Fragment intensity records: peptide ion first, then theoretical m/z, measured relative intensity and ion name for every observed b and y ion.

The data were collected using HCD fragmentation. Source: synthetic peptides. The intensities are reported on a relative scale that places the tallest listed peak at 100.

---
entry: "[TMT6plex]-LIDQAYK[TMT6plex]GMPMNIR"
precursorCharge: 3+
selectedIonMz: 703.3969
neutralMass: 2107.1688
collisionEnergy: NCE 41
mzs: [175.119, 288.203, 343.254, 456.338, 533.286, 571.365, 588.333, 630.339, 645.895, 669.865, 674.405, 699.424, 705.383, 739.926, 761.380, 769.413, 770.461, 788.452, 818.401, 826.926, 853.972, 883.468, 910.994, 933.524, 1175.659, 1338.722]
intensities: [51, 8, 73, 27, 6, 100, 6, 40, 22, 14, 55, 38, 11, 44, 16, 39, 35, 7, 43, 12, 7, 20, 9, 16, 12, 9]
label: ["y1", "y2", "b1", "b2", "y4", "b3", "y8++", "y5", "b7++", "y9++", "b8++", "b4", "y10++", "b9++", "y6", "y11++", "b5", "b10++", "y7", "y12++", "b11++", "y13++", "b12++", "b6", "y8", "y9"]

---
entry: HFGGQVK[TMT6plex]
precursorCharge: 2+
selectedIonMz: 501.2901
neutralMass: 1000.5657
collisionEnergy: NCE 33
mzs: [285.135, 342.156, 376.276, 399.178, 432.761, 475.344, 527.236, 603.403, 626.305, 660.424, 717.446, 864.514]
intensities: [74, 4, 32, 2, 5, 19, 3, 5, 4, 16, 100, 41]
label: ["b2", "b3", "y1", "b4", "y6++", "y2", "b5", "y3", "b6", "y4", "y5", "y6"]

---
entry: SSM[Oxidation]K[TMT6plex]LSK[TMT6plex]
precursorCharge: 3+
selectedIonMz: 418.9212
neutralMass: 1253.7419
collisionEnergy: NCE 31
mzs: [175.071, 322.107, 340.186, 376.276, 396.728, 463.308, 467.328, 540.846, 576.392, 679.365]
intensities: [13, 4, 20, 35, 1, 100, 47, 16, 35, 7]
label: ["b2", "b3", "b4++", "y1", "b5++", "y2", "y4++", "y5++", "y3", "b4"]

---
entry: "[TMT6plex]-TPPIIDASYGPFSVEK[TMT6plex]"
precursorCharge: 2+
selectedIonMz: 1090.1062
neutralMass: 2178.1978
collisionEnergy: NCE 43
mzs: [331.218, 376.276, 428.271, 505.318, 604.387, 638.407, 691.419, 751.492, 838.487, 866.518, 925.001, 935.540, 937.556, 992.561, 1024.588, 1155.625, 1242.657, 1313.694, 1428.721]
intensities: [100, 86, 4, 58, 23, 20, 32, 5, 6, 13, 2, 22, 5, 32, 2, 8, 7, 7, 4]
label: ["b1", "y1", "b2", "y2", "y3", "b4", "y4", "b5", "y5", "b6", "y15++", "y6", "b7", "y7", "b8", "y8", "y9", "y10", "y11"]